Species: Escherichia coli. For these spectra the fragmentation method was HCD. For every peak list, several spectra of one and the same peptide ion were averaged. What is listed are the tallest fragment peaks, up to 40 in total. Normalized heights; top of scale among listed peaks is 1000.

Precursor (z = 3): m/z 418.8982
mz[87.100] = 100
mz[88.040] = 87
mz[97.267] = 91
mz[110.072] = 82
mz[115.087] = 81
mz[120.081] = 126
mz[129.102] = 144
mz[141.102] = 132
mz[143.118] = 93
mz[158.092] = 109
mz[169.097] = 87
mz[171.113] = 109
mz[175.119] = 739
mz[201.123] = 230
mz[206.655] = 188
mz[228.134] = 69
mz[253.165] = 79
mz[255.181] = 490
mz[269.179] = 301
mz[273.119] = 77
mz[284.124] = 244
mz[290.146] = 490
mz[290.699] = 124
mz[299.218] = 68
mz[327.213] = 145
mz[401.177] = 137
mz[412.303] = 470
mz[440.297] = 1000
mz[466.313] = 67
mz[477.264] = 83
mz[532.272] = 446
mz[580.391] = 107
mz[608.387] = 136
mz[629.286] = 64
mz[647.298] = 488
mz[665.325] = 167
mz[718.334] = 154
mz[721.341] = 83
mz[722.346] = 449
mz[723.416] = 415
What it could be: {"IRGIPADLEDR": "firm"}
Mods: none; Calculated monoisotopic mass: 1253.6728 Da; Species: Escherichia coli
Fragment matches:
175.12 y1
290.15 y2
532.27 y4
647.30 y5
718.33 y6
327.21 b3
440.30 b4
269.18 b5++
608.39 b6
723.42 b7
158.09 y1-NH3
273.12 y2-NH3
401.18 y3-H2O
629.29 y5-H2O
253.17 b2-NH3
299.22 a3
412.30 a4
580.39 a6
141.10 internal PA-CO
143.12 internal GI-CO
169.10 internal PA
171.11 internal GI
284.12 internal PAD
88.04 imm. D